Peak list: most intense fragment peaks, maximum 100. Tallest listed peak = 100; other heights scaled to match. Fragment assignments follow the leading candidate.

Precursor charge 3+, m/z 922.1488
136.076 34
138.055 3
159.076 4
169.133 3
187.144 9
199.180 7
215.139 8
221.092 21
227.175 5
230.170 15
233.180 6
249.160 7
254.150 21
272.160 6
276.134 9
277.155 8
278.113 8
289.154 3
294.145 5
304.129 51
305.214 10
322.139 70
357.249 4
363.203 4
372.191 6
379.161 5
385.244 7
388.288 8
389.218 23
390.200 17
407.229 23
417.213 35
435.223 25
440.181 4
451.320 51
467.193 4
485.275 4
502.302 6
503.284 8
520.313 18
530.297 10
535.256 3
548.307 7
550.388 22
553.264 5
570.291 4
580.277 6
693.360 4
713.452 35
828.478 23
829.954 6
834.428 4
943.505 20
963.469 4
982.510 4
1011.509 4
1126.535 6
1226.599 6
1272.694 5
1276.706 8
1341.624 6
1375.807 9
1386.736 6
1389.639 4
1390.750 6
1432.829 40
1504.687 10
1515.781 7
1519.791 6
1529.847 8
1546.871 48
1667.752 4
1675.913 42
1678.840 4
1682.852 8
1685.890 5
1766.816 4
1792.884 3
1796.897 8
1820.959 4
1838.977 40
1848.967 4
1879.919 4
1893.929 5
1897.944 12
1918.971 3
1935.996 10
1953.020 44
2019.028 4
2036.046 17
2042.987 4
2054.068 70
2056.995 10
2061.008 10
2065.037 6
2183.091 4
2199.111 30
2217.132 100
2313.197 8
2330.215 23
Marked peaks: 451.320 y1 | 550.388 y2 | 713.452 y3 | 828.478 y4 | 943.505 y5 | 1375.807 y6 | 1432.829 y7 | 1546.871 y8 | 1675.913 y9 | 1838.977 y10 | 1953.020 y11 | 2054.068 y12 | 2217.132 y13 | 2330.215 y14 | 221.092 b2 | 322.139 b3 | 435.223 b4 | 548.307 b5 | 1389.639 b12 | 1529.847 y8-NH3 | 829.954 y9-NH3++ | 1820.959 y10-H2O | 1935.996 y11-NH3 | 2036.046 y12-H2O | 2199.111 y13-H2O | 2313.197 y14-NH3 | 304.129 b3-H2O | 417.213 b4-H2O | 530.297 b5-H2O | 693.360 b6-H2O | 294.145 a3 | 407.229 a4 | 520.313 a5 | 159.076 int. GT | 187.144 int. TL-CO | 199.180 int. LI-CO | 215.139 int. TL | 227.175 int. LI | 249.160 int. IY-CO | 254.150 int. GTL-H2O | 272.160 int. GTL | 277.155 int. IY | 278.113 int. NY | 379.161 int. YTN | 385.244 int. GTLI | 136.076 imm Y | 305.214 tag ion
Peptide candidates: {"YGTLIYTNYENGK[TMTpro]DDYVK[TMTpro]": "99%"}
Modified residues: a TMTpro tag on K13 and a TMTpro tag on K18 | Mass error: -0.2 ppm | Explained intensity: 76% | Cleavages seen: 16 of 17 | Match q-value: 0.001 | From protein: Glutathione S-transferase P (Gstp1, P04906) | Location: 104-121 | Order not shown by the fragments: Y1-G2

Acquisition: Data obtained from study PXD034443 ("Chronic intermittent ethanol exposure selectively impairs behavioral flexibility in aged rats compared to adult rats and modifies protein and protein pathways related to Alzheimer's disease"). organism=Rattus norvegicus. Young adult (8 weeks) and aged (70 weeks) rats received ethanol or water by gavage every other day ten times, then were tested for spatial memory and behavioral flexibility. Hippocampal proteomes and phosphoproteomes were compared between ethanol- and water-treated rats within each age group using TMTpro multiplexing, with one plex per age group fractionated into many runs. Digestion was done with trypsin. Instrument = Q Exactive HF.